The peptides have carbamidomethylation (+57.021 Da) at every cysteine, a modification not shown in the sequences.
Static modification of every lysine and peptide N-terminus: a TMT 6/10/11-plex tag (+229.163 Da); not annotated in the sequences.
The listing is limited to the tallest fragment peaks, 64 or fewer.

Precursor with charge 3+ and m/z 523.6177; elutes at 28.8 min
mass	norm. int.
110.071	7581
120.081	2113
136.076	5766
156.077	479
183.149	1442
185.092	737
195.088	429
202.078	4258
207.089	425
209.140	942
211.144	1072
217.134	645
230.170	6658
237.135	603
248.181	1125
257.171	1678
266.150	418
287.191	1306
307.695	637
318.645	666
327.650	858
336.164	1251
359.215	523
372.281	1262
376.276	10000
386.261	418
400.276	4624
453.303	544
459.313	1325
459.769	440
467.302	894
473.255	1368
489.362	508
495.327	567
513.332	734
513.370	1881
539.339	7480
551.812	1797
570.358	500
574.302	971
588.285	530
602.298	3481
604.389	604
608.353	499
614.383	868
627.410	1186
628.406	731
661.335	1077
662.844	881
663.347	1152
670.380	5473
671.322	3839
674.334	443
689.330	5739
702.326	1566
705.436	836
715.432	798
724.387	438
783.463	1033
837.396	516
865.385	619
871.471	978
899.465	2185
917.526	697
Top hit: ENESPLMYK
Posterior probability: 0.50
Next best: ENESPIMYK [0.50]
The sequence fits with Ile and with Leu.
Neutral mass: 1567.831 Da
Fragment ions (best match): 376.276 -> y1, 539.339 -> y2, 230.170 -> tag ion, 136.076 -> imm(Y), 689.330 -> b4, 670.380 -> y3, 671.322 -> b4-H2O, 602.298 -> b3, 899.465 -> b6, 183.149 -> int. PL-CO, 473.255 -> b2, 661.335 -> a4, 211.144 -> int. PL, 783.463 -> y4, 871.471 -> a6, 574.302 -> a3, 185.092 -> int. SP, 359.215 -> b1

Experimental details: Sample source (organism): Chryseobacterium sp. P567. Conditions of this sample: strain: WX1; material: cells; time: 24 h; medium: doxycycline degradation medium. Peptides were generated by digestion with trypsin. Instrument: Orbitrap Exploris 480, HCD.